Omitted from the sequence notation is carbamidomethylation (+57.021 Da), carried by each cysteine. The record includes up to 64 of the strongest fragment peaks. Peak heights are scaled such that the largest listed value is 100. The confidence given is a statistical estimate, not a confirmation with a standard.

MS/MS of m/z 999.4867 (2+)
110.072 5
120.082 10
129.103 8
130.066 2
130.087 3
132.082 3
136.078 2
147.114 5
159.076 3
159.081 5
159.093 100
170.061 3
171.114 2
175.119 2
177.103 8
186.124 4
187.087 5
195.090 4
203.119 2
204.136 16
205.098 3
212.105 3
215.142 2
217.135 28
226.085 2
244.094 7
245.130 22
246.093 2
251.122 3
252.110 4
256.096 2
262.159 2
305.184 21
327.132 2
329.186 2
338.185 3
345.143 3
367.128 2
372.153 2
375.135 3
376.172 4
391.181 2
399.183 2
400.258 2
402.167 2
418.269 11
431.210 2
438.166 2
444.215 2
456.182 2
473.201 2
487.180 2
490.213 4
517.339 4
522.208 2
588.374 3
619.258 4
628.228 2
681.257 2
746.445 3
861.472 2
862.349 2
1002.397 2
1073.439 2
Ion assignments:
* 147.114 = y1
* 204.136 = y2
* 305.184 = y3
* 418.269 = y4
* 517.339 = y5
* 588.374 = y6
* 746.445 = y8
* 861.472 = y9
* 205.098 = b2
* 391.181 = b3
* 129.103 = y1-H2O
* 130.087 = y1-NH3
* 186.124 = y2-H2O
* 400.258 = y4-H2O
* 187.087 = b2-H2O
* 177.103 = a2
* 159.076 = int GT
* 171.114 = int AV
* 215.142 = int LT
* 217.135 = int PF-CO
* 226.085 = int NE-H2O
* 244.094 = int NE
* 245.130 = int PF
* 246.093 = int MN
* 329.186 = int GTAV
* 345.143 = int DGTA
* 372.153 = int NEQ
* 375.135 = int MNE
* 376.172 = int PFM
* 402.167 = int QDGT
* 431.210 = int FWP
* 487.180 = int NEQD
* 490.213 = int PFMN
* 522.208 = int FMNE
* 619.258 = int PFMNE
* 120.082 = Imm-F
* 159.093 = Imm-W
Rank 1: GFWPFMNEQDGTAVLTGK (99%)
Formula: C91H132N22O27S
Calculated monoisotopic mass: 1996.9353 Da
Mass error: +11.8 ppm
Bonds covered: 10 of 17
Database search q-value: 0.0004
Precursor neutral mass: 1996.959 Da
Residues whose order the peaks leave open: G1-F2, P4-Q9, G11-T12

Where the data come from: The study's record names Rattus norvegicus and Clonorchis sinensis. Conditions of this sample: time: adult stage. Peptides were generated by digestion with trypsin. The mass spectrometer used for acquisition was LTQ Orbitrap Elite.